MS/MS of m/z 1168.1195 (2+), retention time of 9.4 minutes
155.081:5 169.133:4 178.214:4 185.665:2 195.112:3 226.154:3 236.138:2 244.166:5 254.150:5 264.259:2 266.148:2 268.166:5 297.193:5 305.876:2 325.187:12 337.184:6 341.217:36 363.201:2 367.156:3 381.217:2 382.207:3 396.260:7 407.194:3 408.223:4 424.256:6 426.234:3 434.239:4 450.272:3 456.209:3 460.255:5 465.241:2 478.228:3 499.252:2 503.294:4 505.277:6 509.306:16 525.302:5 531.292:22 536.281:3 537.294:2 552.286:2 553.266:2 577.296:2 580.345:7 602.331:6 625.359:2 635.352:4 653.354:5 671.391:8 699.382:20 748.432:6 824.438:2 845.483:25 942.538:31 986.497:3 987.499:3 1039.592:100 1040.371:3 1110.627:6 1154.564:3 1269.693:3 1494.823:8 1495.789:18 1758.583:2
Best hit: GPVAVTGASTPEGTAPPPPAAPAPPK
Match confidence: 99%
Mass error: +1.1 ppm
Annotated peaks:
155.081  b2
195.112  int. PP
226.154  a3
236.138  b3-H2O
244.166  y2
254.150  b3
266.148  int. APP
268.166  int. PVA
297.193  a4
325.187  b4
337.184  int. PPAA
341.217  y3
363.201  int. APPP
396.260  a5
408.223  int. PAAPA
424.256  b5
434.239  int. PPPAA
456.209  int. PEGTA
460.255  int. PPPPA
505.277  int. PPAAPA
509.306  y5
525.302  b6
531.292  int. PPPPAA
580.345  y6
635.352  b8-H2O
653.354  b8
699.382  y15 2+
748.432  y8
845.483  y9
942.538  y10
1039.592  y11
1110.627  y12

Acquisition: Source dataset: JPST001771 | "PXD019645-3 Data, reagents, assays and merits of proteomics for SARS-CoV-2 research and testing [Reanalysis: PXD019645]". Digestion enzyme: trypsin. For these measurements the instrument was Orbitrap Fusion Lumos.